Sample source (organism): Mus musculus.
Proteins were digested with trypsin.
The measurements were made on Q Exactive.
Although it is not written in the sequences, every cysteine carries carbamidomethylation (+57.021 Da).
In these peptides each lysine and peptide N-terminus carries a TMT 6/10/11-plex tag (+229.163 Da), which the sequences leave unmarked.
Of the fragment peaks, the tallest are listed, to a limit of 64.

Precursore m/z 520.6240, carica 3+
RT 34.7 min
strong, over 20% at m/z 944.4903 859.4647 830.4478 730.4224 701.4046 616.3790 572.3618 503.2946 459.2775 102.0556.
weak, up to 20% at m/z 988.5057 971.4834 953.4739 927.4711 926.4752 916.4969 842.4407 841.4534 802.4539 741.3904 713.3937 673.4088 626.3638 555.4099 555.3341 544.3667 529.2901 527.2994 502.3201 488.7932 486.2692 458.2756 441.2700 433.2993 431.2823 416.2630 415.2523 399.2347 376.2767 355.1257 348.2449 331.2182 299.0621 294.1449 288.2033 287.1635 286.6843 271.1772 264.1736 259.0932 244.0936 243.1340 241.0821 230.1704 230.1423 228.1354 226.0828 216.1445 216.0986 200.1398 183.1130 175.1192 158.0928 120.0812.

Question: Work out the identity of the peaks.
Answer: 503.2946: y4+, 459.2775: b2+, 572.3618: b3+, 701.4046: b4+, 102.0556: E immonium, 944.4903: b6+, 730.4224: y6+, 616.3790: y5+, 830.4478: b5+, 859.4647: y7+, 175.1192: y1+, 416.2630: y3+, 842.4407: y7-NH3+, 544.3667: a3+, 331.2182: b1+, 230.1704: tag ion, 288.2033: y2+, 241.0821: internal EE-H2O, 226.0828: internal EN-H2O, 216.0986: internal SQ, 200.1398: internal NI-CO, 713.3937: y6-NH3+, 971.4834: y8-NH3+, 271.1772: y2-NH3+, 555.3341: b3-NH3+, 244.0936: internal EN, 431.2823: a2+, 673.4088: a4+, 259.0932: internal EE, 486.2692: y4-NH3+, 441.2700: b2-H2O+, 841.4534: y7-H2O+, 927.4711: b6-NH3+, 988.5057: y8+, 158.0928: y1-NH3+, 802.4539: a5+, 399.2347: y3-NH3+, 243.1340: internal LE, 916.4969: a6+, 228.1354: internal NI, 926.4752: b6-H2O+

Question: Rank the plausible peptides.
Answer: TQLEENISQLR
Posterior probability: 0.99
Next best: none in contention

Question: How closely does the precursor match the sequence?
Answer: -1.0 ppm, based on a calculated m/z of 520.6245.

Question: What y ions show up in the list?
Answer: y1, y2, y3, y4, y5, y6, y7 and y8.